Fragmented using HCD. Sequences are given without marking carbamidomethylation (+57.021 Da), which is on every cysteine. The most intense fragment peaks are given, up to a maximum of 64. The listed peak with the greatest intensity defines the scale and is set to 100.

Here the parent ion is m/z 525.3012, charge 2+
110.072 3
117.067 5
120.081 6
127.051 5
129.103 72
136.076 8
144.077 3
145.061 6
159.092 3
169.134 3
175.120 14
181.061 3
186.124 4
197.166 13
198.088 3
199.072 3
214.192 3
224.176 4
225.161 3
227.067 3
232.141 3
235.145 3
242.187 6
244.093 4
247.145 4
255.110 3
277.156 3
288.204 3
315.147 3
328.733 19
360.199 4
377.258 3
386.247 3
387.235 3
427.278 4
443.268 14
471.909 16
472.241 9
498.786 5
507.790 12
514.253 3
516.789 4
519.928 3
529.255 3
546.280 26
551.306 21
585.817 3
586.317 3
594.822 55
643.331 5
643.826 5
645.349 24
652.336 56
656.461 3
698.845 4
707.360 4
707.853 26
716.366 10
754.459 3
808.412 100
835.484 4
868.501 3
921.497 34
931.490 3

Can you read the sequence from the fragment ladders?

Neutral mass 1048.588 Da (precursor m/z 525.3012, 2+).

y ions read from the C-terminal end; the starting point is water plus a proton (19.018):
y1 175.120: +156.102 = R
y2 232.141: +57.021 = G
y3 360.199: +128.058 = Q
y4 546.280: +186.081 = W
y5 645.349: +99.069 = V
y6 808.412: +163.063 = Y
y7 921.497: +113.085 = L/I
Last y ion to MH+: 128.10 = K

Spectrum assigned to KIYVWQGR (calc. 1048.582 Da). The mass differences alone cannot distinguish L from I.

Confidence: 0.99
Fragment ions:
  175.120 y1 +R
  232.141 y2 +G
  360.199 y3 +Q
  546.280 y4 +W
  645.349 y5 +V
  808.412 y6 +Y
  921.497 y7 +I
  242.187 b2 +KI
  529.255 y4-NH3
  224.176 b2-H2O
  225.161 b2-NH3
  214.192 a2
  377.258 a3
  516.789 precursor-NH3 2+
  136.076 imm Y
  159.092 imm W